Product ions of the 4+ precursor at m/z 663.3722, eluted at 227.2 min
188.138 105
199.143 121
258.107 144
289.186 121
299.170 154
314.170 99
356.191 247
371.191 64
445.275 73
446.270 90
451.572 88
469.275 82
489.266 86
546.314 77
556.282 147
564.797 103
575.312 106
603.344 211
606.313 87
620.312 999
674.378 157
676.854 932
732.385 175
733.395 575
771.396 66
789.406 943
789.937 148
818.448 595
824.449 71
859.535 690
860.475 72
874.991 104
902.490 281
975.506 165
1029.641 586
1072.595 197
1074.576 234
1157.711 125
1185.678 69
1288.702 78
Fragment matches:
y3: 289.19
y5: 445.28
y7: 603.34
y8: 732.39
y9: 789.41
y10: 902.49
y12: 1072.60
y13: 1185.68
b7: 824.45
b10^2: 556.28
b10^3: 371.19
b11^2: 620.31
b12^2: 676.85
b12^3: 451.57
b13^2: 733.40
b13^3: 489.27
b14^2: 789.94
b15^2: 818.45
b16^2: 874.99
y9-H2O: 771.40
int EQ: 258.11
int GVAA: 299.17
Sequence: RLGHNFVGTEQILLGLIGEGTGVAAK [0.99]
Elemental formula: C118H196N34O35
Matched intensity: 66%
Cleavages seen: 13 of 25
Measured neutral mass: 2649.460 Da
Order taken from the database: R1-V7, G8-E10, G20-T21, G22-V23, A24-K26

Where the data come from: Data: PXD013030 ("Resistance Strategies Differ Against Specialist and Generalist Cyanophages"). The sample: organism: Synechococcus; treatment: cyanophage infection. Cleaved with trypsin. Instrument: Q Exactive, HCD.